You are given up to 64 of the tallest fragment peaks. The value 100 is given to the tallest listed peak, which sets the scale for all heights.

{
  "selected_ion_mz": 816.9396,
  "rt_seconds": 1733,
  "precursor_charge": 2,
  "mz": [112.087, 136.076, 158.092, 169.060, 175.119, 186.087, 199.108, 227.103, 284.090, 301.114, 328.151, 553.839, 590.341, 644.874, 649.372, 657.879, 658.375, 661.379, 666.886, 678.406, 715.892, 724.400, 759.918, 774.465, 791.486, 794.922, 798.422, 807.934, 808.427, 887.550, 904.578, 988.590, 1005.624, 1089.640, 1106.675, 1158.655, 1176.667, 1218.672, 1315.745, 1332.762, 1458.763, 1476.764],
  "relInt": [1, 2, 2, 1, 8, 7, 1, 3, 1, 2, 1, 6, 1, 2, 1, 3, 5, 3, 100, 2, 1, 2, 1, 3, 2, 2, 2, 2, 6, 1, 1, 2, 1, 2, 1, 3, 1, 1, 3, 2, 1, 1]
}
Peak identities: 175.119 = y(1), 678.406 = y(5), 791.486 = y(6), 904.578 = y(7), 1005.624 = y(8), 1106.675 = y(9), 553.839 = y(9)^2, 1332.762 = y(11), 666.886 = y(11)^2, 724.400 = y(12)^2, 759.918 = y(13)^2, 186.087 = b(2), 301.114 = b(3), 1458.763 = b(13), 590.341 = y(4)-NH3, 661.379 = y(5)-NH3, 774.465 = y(6)-NH3, 887.550 = y(7)-NH3, 988.590 = y(8)-NH3, 1089.640 = y(9)-NH3, 1315.745 = y(11)-NH3, 657.879 = y(11)-H2O^2, 658.375 = y(11)-NH3^2, 715.892 = y(12)-NH3^2, 169.060 = b(2)-NH3, 284.090 = b(3)-NH3, 158.092 = a(2), 807.934 = p-H2O^2, 808.427 = p-NH3^2, 199.108 = internal PE-CO, 227.103 = internal PE, 328.151 = internal PET, 112.087 = imm R-NH3, 136.076 = imm Y
Interpretation: NADPETTLLAYLRR
Confidence: 0.99
Elemental formula: C71H117N21O23
Monoisotopic mass: 1631.8631 Da
Intensity explained: 93%
Backbone bonds with an ion: 9 of 13
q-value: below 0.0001
Measured neutral mass: 1631.865 Da
Stretches of unproven order: P4-E5, A10-R13

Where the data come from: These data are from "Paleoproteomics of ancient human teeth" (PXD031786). The sample was obtained from Homo sapiens. The sample: material: ancient tooth. Protein digestion was performed with trypsin. The measurements were made on Orbitrap Exploris 480.